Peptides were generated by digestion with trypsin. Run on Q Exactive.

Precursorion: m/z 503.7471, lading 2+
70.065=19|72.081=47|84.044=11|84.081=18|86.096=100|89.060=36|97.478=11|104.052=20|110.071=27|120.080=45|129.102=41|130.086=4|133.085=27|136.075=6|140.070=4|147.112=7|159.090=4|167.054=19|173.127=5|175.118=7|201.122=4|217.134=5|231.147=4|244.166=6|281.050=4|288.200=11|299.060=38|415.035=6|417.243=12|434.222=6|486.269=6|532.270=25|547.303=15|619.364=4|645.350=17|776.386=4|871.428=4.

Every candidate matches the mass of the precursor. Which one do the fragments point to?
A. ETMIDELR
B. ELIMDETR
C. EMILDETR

A
b and y ion matches: 6 for A, 1 for B and 1 for C.

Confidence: 99%
Peak identities: y1 at 175.118, y2 at 288.200, y3 at 417.243, y4 at 532.270, y5 at 645.350, y6 at 776.386, immonium E-H2O at 84.044, immonium L/I at 86.096, immonium M at 104.052